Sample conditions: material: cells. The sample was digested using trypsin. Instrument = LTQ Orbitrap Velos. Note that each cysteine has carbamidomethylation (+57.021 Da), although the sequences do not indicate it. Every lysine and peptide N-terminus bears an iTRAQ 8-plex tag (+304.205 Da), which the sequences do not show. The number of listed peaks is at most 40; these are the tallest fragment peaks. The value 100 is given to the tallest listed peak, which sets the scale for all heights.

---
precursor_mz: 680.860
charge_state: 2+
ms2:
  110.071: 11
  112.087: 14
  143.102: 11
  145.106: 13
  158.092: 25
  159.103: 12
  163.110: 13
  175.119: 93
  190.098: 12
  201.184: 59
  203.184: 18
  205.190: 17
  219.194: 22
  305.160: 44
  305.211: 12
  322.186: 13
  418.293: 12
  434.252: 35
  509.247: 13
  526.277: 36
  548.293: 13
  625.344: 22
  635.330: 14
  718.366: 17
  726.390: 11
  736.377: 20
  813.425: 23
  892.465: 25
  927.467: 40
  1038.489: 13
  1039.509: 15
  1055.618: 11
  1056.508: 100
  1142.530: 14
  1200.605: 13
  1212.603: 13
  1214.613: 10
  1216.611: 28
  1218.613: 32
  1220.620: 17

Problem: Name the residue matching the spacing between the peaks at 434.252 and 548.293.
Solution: Delta = 114.041; match: asparagine (N) (residue mass 114.043).

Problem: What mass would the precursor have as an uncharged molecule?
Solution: 1359.705 Da. Working: subtract the proton mass 1.00728 from the m/z, then multiply by 2.

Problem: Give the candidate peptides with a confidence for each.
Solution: ENSTVGFFR
Est. probability: 0.99

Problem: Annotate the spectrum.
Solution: 112.087 imm. R-NH3 | 158.092 y1-NH3 | 175.119 y1 | 305.160 y2-NH3 | 305.211 tag ion | 322.186 y2 | 434.252 b1 | 509.247 y4-NH3 | 526.277 y4 | 548.293 b2 | 625.344 y5 | 635.330 b3 | 718.366 b4-H2O | 726.390 y6 | 736.377 b4 | 813.425 y7 | 892.465 b6 | 927.467 y8

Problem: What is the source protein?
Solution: Cytochrome c oxidase subunit 2 (cox2, F1DGM7), residues 164 to 172.